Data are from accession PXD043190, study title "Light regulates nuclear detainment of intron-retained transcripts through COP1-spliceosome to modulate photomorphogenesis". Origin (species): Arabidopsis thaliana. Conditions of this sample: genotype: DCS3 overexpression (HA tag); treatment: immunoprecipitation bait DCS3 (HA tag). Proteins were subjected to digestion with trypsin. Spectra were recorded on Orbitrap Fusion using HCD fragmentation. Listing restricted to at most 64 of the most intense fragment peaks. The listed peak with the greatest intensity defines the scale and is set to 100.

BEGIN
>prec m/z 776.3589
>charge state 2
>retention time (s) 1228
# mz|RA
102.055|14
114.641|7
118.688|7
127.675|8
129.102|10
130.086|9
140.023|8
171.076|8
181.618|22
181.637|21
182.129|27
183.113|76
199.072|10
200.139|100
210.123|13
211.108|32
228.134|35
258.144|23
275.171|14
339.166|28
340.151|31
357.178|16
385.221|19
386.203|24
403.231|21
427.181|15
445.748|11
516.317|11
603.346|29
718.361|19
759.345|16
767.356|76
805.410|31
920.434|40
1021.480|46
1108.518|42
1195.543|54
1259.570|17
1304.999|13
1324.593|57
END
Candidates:
- QVESSTDSDSLQQK [secure]
Mods: none; Matched intensity: 76%
Explained peaks: 102.055 = E immonium, 129.102 = y(1)-H2O, 130.086 = y(1)-NH3, 200.139 = a(2), 210.123 = b(2)-H2O, 211.108 = b(2)-NH3, 228.134 = b(2), 258.144 = y(2)-NH3, 275.171 = y(2), 339.166 = b(3)-H2O, 340.151 = b(3)-NH3, 357.178 = b(3), 385.221 = y(3)-H2O, 386.203 = y(3)-NH3, 403.231 = y(3), 427.181 = b(4)-NH3, 516.317 = y(4), 603.346 = y(5), 718.361 = y(6), 767.356 = precursor-H2O^2, 805.410 = y(7), 920.434 = y(8), 1021.480 = y(9), 1108.518 = y(10), 1195.543 = y(11), 1324.593 = y(12)